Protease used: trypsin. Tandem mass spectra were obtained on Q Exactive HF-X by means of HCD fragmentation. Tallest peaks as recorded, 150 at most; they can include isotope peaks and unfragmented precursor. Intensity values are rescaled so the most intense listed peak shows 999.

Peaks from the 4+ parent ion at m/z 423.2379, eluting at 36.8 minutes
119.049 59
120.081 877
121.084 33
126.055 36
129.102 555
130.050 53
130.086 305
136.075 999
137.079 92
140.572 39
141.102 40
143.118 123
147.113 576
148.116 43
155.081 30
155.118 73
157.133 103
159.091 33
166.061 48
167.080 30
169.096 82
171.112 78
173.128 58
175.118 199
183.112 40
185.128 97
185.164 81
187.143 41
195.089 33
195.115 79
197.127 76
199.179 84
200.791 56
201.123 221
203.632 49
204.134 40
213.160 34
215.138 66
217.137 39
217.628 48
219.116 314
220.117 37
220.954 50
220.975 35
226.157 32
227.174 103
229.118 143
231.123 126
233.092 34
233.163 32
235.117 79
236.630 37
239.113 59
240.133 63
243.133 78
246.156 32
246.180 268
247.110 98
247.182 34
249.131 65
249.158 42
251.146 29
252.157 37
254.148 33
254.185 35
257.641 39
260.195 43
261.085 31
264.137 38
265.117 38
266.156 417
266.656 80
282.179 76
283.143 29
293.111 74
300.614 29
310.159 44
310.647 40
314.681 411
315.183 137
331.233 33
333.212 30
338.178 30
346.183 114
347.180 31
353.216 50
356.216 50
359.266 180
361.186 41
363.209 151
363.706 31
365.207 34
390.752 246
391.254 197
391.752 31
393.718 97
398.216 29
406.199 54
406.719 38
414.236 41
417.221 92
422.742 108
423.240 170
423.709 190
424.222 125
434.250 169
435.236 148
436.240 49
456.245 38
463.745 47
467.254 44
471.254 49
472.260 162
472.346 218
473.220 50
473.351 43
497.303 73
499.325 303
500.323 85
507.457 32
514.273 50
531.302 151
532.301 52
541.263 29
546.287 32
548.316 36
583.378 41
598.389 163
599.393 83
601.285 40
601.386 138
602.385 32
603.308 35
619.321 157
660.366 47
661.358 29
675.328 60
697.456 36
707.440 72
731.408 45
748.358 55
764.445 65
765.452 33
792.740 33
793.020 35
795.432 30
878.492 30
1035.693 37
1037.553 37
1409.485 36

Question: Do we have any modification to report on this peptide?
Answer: The answer is no.

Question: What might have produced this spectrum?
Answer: KHPAPPPSNYEILVK, probability 99%

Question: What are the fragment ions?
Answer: 129.10 [y1-H2O], 130.09 [y1-NH3], 136.08 [imm Y], 137.08 [imm Y M+1], 147.11 [y1], 148.12 [y1 M+1], 217.63 [b4++], 246.18 [y2], 247.18 [y2 M+1], 249.13 [b2-NH3], 257.64 [b5-NH3++], 266.16 [b2], 314.68 [b6++], 315.18 [b6++ M+1], 346.18 [b3-NH3], 356.22 [EIL internal], 359.27 [y3], 363.21 [b3], 398.22 [b8-NH3++], 406.72 [b8++], 417.22 [b4-NH3], 423.24 [precursor++++], 434.25 [b4], 463.75 [b9++], 472.35 [y4], 473.35 [y4 M+1], 514.27 [b5-NH3], 531.30 [b5], 532.30 [b5 M+1], 583.38 [y5-H2O], 601.29 [b11-NH3++], 601.39 [y5], 602.39 [y5 M+1], 764.45 [y6], 765.45 [y6 M+1], 878.49 [y7]

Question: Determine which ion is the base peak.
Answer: The ion imm Y accounts for m/z 136.075: the immonium ion of tyrosine.

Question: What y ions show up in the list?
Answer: y1, y2, y3, y4, y5, y6 and y7.